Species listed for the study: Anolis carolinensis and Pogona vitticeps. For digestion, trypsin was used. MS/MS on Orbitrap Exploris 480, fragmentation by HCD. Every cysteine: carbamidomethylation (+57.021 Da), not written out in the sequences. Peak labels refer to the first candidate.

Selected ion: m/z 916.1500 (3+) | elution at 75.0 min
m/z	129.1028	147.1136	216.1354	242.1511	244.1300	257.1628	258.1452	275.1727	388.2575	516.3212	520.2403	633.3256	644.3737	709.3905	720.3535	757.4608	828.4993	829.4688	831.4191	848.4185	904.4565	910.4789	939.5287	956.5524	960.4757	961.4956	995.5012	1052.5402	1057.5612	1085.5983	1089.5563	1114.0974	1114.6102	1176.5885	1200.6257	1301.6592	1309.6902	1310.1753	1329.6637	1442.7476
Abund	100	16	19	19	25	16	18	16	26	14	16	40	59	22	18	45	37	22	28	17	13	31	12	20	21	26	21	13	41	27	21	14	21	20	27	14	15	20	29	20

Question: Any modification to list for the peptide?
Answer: No modifications to list.

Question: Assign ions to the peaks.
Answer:
mz,ion
129.1028,y1-H2O
147.1136,y1
216.1354,a2
242.1511,internal-QL
244.1300,b2
257.1628,y2-H2O
258.1452,y2-NH3
275.1727,y2
388.2575,y3
516.3212,y4
520.2403,b4
633.3256,b5
644.3737,y6
709.3905,b12++
720.3535,b6
757.4608,y7
828.4993,y8
831.4191,b14++
848.4185,b7
910.4789,p-NH3+++
939.5287,y9-NH3
956.5524,y9
961.4956,b8
995.5012,b17++
1057.5612,y19++
1085.5983,y10
1089.5563,b9
1114.0974,y20++
1176.5885,b10
1200.6257,y11
1309.6902,y23++
1329.6637,y12
1442.7476,y13

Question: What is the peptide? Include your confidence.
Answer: KDFEISQLQSKIEDEQALGAQLQK, near certain

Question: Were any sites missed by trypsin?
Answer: 2 altogether: after K1 and K11.

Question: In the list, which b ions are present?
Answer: b2, b4, b5, b6, b7, b8, b9, b10, b12, b14 and b17.

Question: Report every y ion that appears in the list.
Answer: y1, y2, y3, y4, y6, y7, y8, y9, y10, y11, y12, y13, y19, y20 and y23.